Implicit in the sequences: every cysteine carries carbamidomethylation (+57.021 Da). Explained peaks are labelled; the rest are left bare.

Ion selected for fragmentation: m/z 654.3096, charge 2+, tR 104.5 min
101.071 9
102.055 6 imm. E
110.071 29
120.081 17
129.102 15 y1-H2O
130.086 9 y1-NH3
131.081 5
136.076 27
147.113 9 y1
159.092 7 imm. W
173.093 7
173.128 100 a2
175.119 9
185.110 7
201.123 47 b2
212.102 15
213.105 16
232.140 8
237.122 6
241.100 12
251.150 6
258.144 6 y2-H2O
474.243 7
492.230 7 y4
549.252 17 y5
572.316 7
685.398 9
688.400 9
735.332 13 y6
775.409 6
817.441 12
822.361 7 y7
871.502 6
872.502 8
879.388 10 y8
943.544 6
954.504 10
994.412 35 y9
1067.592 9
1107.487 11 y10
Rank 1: SLLN[Deamidated]GSWGSEEK - 99%
Molecular formula: C56H86N14O22 | Error: +0.4 ppm | Bonds covered: 8 of 11 | Taxon: Homo sapiens | Observed mass: 1306.605 Da | Order not shown by the fragments: S1-L2, S9-E11

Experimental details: Taxon: Homo sapiens. Experimental condition: material: colon mucosa biopsy (sigmoid); clinical group: ulcerative colitis (non-inflamed tissue); method: nanoLC C18, Q Exactive Plus, positive DDA, label-free. The experiment used HCD for fragmentation.